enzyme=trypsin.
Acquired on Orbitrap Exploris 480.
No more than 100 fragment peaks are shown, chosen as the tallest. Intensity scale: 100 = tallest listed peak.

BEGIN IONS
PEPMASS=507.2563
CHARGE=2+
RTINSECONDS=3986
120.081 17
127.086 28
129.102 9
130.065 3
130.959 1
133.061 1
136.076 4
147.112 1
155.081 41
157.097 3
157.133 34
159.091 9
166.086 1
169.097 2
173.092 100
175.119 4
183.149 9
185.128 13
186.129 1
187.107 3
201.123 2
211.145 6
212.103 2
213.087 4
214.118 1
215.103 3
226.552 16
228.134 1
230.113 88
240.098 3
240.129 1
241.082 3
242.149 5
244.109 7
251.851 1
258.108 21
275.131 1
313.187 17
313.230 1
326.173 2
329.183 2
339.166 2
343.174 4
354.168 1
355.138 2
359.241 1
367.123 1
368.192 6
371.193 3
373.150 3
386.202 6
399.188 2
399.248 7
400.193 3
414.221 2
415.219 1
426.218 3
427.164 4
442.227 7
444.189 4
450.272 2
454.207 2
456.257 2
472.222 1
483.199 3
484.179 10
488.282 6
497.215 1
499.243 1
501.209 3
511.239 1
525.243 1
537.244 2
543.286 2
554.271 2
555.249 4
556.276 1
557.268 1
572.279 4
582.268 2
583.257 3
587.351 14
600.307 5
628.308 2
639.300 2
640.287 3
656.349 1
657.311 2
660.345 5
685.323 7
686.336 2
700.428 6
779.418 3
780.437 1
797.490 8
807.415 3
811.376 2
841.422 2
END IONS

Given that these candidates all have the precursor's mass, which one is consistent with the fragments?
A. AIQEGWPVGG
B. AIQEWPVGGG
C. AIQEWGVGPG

AIQEWGVGPG, candidate C.

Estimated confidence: confident, 99%
Labelled peaks:
* 129.102 = GV-CO internal
* 155.081 = y2-H2O
* 157.097 = GV internal
* 157.133 = a2
* 159.091 = imm(W)
* 173.092 = y2
* 185.128 = b2
* 186.129 = b2 isotope
* 212.103 = y3-H2O
* 214.118 = GVG internal
* 230.113 = y3
* 240.098 = QE-H2O internal
* 242.149 = IQ internal
* 244.109 = WG internal
* 258.108 = QE internal
* 313.187 = b3
* 329.183 = y4
* 343.174 = WGV internal
* 355.138 = EWG-H2O internal
* 371.193 = IQE internal
* 373.150 = EWG internal
* 386.202 = y5
* 442.227 = b4
* 444.189 = QEW internal
* 472.222 = EWGV internal
* 501.209 = QEWG internal
* 557.268 = IQEW internal
* 572.279 = y6
* 628.308 = b5
* 685.323 = b6
* 811.376 = y8-H2O
* 841.422 = b8